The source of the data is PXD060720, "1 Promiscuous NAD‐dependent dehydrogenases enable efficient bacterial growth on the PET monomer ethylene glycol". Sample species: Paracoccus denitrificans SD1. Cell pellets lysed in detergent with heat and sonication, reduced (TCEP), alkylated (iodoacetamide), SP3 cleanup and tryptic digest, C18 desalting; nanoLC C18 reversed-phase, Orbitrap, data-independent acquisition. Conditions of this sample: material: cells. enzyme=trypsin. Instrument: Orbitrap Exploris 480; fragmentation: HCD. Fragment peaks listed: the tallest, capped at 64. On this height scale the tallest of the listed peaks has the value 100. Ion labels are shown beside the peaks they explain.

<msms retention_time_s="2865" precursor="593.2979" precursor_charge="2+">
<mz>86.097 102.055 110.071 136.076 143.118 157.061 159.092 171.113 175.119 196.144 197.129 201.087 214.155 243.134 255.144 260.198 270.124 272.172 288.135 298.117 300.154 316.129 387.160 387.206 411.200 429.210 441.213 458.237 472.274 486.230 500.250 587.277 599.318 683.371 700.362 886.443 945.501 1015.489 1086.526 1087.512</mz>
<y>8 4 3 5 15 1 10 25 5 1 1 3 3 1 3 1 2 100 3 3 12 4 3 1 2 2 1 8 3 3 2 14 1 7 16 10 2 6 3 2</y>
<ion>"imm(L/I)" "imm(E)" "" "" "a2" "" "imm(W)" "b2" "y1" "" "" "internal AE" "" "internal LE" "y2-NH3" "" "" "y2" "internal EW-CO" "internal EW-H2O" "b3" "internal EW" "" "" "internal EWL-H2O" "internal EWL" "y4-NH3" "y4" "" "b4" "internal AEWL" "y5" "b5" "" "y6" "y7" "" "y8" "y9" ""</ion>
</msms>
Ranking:
#1 VAEWLEADPR	confident
PTMs: none; Formula: C53H80N14O17; Matched intensity: 88%; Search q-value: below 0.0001; Protein's organism: Paracoccus denitrificans; Measured neutral mass: 1184.581 Da